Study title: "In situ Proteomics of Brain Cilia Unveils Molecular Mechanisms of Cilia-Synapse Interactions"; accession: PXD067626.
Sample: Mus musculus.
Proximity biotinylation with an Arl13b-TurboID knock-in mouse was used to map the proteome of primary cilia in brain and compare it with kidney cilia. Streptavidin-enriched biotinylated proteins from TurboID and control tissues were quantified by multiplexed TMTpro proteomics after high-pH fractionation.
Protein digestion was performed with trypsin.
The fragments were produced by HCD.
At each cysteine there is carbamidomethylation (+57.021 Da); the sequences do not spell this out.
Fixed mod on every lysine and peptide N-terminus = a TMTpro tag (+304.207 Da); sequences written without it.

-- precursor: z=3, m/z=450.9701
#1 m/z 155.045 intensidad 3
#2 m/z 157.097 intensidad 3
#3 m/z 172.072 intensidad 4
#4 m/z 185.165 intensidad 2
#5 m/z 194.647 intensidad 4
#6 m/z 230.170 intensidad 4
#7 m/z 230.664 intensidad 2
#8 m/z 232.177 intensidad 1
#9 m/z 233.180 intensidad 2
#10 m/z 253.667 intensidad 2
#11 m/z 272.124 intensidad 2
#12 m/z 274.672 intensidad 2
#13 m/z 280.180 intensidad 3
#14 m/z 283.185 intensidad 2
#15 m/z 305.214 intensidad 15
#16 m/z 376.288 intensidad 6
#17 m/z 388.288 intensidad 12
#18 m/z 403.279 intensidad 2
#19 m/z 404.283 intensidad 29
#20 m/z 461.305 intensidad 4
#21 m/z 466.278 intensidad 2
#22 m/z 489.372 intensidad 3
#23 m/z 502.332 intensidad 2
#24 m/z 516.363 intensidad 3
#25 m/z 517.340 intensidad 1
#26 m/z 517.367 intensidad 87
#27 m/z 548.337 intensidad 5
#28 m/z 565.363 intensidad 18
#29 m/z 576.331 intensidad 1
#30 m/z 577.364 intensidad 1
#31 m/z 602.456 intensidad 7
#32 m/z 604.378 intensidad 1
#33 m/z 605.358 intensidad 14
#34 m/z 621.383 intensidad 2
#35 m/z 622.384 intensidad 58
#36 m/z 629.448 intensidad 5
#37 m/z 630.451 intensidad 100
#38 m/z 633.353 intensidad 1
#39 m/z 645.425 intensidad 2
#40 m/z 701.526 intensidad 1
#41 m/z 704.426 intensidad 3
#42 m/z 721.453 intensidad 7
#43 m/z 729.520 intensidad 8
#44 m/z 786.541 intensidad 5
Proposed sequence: VILVGNK (0.50); alternatively VLLVGNK (0.50)
The sequence fits with Ile and with Leu.
Observed mass: 1349.888 Da
What each peak is (top candidate): 565.363 -> y2 +NK, 283.185 -> y2^2, 622.384 -> y3 +G, 721.453 -> y4 +V, 404.283 -> b1 +V, 517.367 -> b2 +I, 630.451 -> b3 +L, 729.520 -> b4 +V, 786.541 -> b5 +G, 548.337 -> y2-17, 274.672 -> y2-17^2, 604.378 -> y3-18, 605.358 -> y3-17, 704.426 -> y4-17, 376.288 -> a1, 489.372 -> a2, 602.456 -> a3, 701.526 -> a4, 157.097 -> internal-VG, 172.072 -> internal-GN, 305.214 -> cleaved tag